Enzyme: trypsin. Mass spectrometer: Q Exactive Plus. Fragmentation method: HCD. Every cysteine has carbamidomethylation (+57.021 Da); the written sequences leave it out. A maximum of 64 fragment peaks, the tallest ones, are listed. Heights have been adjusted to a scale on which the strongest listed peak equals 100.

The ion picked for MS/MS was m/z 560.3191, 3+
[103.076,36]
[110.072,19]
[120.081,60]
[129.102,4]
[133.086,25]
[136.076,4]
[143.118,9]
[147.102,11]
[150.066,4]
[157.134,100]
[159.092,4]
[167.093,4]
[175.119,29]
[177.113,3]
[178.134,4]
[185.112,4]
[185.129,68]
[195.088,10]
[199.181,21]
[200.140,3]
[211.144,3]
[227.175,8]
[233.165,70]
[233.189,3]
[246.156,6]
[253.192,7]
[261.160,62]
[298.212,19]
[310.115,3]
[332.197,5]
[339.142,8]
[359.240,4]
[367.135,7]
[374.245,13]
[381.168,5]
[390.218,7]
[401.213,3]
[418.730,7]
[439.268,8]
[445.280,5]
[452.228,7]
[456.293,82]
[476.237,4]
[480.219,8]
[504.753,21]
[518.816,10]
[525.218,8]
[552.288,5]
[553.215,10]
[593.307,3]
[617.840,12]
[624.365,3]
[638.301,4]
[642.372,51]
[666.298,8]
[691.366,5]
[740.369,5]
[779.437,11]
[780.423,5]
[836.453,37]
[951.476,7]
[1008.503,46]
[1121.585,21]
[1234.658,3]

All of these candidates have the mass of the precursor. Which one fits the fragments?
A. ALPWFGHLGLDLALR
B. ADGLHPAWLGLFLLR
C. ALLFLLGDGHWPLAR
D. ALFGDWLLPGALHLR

C (ALLFLLGDGHWPLAR). b and y ions matched: 3 for A, 1 for B, 18 for C and 3 for D.

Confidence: near certain, 99%
Fragment assignments: imm. H at 110.072 | imm. F at 120.081 | a_2+ at 157.134 | imm. W at 159.092 | internal-GH-CO at 167.093 | y_1+ at 175.119 | b_2+ at 185.129 | internal-GH at 195.088 | internal-LL-CO at 199.181 | internal-PL at 211.144 | internal-LL at 227.175 | internal-LF-CO at 233.165 | y_2+ at 246.156 | internal-LF at 261.160 | b_3+ at 298.212 | internal-DGH at 310.115 | y_3+ at 359.240 | internal-GDGH at 367.135 | internal-LLF at 374.245 | internal-GHW at 381.168 | y_6++ at 390.218 | y_7++ at 418.730 | y_4-NH3+ at 439.268 | b_4+ at 445.280 | y_4+ at 456.293 | y_9++ at 504.753 | y_10-H2O++ at 552.288 | y_11++ at 617.840 | y_5+ at 642.372 | y_12++ at 691.366 | y_6+ at 779.437 | y_7+ at 836.453 | y_8+ at 951.476 | y_9+ at 1008.503 | y_10+ at 1121.585